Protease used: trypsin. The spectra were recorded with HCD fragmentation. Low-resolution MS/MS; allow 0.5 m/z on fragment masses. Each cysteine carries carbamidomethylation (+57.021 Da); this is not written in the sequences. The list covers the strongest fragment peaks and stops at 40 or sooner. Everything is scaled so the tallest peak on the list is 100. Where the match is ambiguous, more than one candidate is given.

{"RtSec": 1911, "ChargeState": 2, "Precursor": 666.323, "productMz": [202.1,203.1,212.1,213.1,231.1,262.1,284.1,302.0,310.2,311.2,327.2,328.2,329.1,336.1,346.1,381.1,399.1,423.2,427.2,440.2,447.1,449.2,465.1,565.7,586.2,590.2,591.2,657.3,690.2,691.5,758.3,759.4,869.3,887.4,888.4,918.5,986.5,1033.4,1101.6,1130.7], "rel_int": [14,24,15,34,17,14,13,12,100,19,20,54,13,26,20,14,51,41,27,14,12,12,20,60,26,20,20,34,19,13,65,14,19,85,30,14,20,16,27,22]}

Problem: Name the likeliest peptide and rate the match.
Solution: ETDVETAYIYK
ID confidence: high, 99%

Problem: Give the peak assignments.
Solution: 203.1: a2, 213.1: b2-H2O, 231.1: b2, 310.2: y2, 328.2: b3-H2O, 346.1: b3, 423.2: y3, 427.2: b4-H2O, 586.2: y4, 758.3: y6, 759.4: y6 isotope, 887.4: y7, 888.4: y7 isotope, 986.5: y8, 1101.6: y9

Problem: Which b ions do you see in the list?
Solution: b2 and b3.